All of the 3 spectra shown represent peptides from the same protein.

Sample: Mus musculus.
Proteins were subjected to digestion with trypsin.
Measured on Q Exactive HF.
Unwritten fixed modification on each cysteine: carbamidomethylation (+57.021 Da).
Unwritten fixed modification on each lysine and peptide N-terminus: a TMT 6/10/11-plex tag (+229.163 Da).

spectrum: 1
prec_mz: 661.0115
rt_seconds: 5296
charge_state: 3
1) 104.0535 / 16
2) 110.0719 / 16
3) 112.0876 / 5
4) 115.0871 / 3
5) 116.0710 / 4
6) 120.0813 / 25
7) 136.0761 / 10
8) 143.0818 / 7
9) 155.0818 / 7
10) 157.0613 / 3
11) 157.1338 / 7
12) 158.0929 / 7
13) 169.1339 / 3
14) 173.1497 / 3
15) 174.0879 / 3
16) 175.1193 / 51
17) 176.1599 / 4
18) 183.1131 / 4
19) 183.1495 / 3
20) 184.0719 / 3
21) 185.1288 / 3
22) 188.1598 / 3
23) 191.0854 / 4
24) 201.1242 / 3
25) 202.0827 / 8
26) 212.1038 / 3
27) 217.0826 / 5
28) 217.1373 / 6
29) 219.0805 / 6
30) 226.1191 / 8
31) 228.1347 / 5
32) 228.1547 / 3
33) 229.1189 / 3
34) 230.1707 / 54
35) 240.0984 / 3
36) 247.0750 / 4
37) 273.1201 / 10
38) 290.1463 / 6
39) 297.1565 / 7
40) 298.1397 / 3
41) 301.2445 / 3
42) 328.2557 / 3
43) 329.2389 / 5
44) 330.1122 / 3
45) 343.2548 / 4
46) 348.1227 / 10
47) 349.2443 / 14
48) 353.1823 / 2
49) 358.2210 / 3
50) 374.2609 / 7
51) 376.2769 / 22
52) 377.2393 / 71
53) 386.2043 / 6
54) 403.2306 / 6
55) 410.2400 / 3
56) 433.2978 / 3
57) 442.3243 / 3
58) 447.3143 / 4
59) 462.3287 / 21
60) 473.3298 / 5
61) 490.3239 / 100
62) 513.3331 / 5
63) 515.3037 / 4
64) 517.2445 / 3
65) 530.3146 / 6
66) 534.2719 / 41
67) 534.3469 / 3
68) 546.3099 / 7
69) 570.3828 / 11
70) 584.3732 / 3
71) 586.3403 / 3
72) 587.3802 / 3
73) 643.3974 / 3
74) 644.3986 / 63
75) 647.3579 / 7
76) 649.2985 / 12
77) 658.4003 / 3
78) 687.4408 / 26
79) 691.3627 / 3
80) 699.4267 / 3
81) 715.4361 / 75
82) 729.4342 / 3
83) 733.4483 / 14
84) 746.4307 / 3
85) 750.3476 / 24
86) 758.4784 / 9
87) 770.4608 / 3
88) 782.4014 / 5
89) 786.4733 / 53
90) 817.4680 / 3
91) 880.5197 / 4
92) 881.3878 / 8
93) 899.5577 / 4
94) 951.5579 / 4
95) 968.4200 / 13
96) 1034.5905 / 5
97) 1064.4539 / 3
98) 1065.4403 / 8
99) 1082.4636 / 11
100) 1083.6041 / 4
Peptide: FIPGAALNSMTDMLDR
Conf.: 0.99
Competing matches: none close
Annotated peaks:
b2 490.3239
b5 715.4361
b1 377.2393
b4 644.3986
whole tag 230.1707
b6 786.4733
y1 175.1193
y4 534.2719
a5 687.4408
Imm-F 120.0813
y6 750.3476
a2 462.3287
Imm-M 104.0535
a1 349.2443
y8 968.4200
y5 649.2985
y9 1082.4636
y2-NH3 273.1201
int(MTD) 348.1227
a6 758.4784
y7 881.3878
int(PGA) 226.1191
y9-NH3 1065.4403
int(NS) 202.0827
y1-NH3 158.0929
int(PGAA) 297.1565
int(AL-CO) 157.1338
int(PG) 155.0818
int(AA) 143.0818
int(SM) 219.0805
y3-NH3 386.2043
y3 403.2306
y2 290.1463
int(LN) 228.1347
int(TD) 217.0826
Imm-R-NH3 112.0876
b7 899.5577
int(SM-CO) 191.0854
int(DM) 247.0750
b9-NH3 1083.6041
b3 587.3802
int(AL) 185.1288
int(LD) 229.1189
int(NS-H2O) 184.0719
y9-H2O 1064.4539
int(MTD-H2O) 330.1122
int(NS-CO) 174.0879
y4-NH3 517.2445
int(LD-CO) 201.1242
int(PGAAL) 410.2400
int(AA-CO) 115.0871

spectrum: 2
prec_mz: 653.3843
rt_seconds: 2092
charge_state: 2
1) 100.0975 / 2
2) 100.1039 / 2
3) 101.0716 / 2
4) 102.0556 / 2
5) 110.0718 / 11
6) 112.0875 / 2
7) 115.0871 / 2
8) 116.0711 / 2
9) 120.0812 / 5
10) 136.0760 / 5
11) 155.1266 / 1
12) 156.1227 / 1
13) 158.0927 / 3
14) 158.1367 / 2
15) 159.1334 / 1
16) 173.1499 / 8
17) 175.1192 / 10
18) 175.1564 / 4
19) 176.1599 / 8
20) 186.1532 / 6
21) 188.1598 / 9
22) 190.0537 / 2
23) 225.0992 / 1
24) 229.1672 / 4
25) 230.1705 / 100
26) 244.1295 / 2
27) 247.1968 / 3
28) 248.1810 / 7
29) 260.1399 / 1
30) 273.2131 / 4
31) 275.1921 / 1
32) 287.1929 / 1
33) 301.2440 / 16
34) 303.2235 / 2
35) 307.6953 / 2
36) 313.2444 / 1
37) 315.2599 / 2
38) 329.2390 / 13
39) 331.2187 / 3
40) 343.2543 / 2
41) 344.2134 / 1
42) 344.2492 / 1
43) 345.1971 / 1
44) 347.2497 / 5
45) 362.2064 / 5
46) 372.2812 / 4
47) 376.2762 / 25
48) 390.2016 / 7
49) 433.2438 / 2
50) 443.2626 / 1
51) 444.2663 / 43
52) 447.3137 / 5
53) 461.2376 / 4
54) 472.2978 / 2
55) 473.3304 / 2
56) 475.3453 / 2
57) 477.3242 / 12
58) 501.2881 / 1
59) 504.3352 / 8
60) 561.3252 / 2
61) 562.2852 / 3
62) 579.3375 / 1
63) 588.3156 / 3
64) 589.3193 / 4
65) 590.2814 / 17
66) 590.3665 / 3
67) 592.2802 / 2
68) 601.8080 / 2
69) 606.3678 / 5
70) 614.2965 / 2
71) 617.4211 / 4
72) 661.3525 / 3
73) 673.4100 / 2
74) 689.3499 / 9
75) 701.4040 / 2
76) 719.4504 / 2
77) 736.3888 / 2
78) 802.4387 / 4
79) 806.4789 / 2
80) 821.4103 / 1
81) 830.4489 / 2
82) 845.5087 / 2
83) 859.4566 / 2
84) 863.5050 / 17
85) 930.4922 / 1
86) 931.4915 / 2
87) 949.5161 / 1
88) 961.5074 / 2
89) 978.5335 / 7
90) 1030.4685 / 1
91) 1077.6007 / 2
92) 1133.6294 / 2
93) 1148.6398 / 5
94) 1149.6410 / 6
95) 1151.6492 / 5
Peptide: CAEVIGAK
Conf.: 0.99
Competing matches: none close
Annotated peaks:
whole tag 230.1705
y1 376.2762
b3 590.2814
b4 689.3499
y3 504.3352
b1 390.2016
y2 447.3137
a1 362.2064
y4 617.4211
b5 802.4387
b2 461.2376
a3 562.2852
a4 661.3525
Imm-E 102.0556
a2 433.2438
b6 859.4566
b7 930.4922

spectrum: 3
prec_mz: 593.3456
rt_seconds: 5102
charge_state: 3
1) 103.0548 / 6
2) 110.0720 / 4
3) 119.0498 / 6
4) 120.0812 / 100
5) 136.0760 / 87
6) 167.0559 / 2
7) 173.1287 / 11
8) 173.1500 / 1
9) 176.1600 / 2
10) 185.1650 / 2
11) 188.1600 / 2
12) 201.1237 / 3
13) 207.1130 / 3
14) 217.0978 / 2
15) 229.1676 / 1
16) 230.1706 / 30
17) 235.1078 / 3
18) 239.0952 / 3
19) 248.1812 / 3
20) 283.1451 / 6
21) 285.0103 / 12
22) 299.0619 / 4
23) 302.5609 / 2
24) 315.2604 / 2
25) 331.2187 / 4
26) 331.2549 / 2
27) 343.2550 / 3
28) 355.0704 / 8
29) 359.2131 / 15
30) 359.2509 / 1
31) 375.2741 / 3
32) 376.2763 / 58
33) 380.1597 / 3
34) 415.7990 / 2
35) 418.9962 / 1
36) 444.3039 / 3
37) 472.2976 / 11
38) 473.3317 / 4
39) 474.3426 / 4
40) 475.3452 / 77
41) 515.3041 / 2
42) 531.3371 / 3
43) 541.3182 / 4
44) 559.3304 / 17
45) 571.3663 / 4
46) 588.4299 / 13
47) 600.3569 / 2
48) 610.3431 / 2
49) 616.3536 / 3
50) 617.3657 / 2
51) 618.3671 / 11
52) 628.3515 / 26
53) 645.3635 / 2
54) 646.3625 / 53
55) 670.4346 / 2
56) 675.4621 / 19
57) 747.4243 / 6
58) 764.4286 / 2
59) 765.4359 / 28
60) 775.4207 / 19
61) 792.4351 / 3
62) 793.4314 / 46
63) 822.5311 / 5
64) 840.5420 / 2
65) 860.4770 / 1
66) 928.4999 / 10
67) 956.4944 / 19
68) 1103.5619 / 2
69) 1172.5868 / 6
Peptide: ELSSFYFSIVK
Conf.: 0.99
Competing matches: none close
Annotated peaks:
Imm-F 120.0812
Imm-Y 136.0760
y2 475.3452
y1 376.2763
b4 646.3625
b5 793.4314
whole tag 230.1706
a5 765.4359
b4-H2O 628.3515
y4 675.4621
b6 956.4944
b5-H2O 775.4207
b3 559.3304
b1 359.2131
y3 588.4299
b2 472.2976
int(LS-CO) 173.1287
a4 618.3671
a6 928.4999
b8-H2O 1172.5868
y5 822.5311
b3-H2O 541.3182
a1 331.2187
int(SF-CO) 207.1130
int(SF) 235.1078
int(LS) 201.1237
a3 531.3371
a2 444.3039
int(SF-H2O) 217.0978
b7 1103.5619
y1-NH3 359.2509

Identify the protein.
Isoleucine--tRNA ligase, mitochondrial (Iars2, Q8BIJ6).

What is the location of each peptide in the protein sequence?
FIPGAALNSMTDMLDR (501-516), ELSSFYFSIVK (793-803), CAEVIGAK (1005-1012).

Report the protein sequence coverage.
35 of 1012 residues; coverage 3%.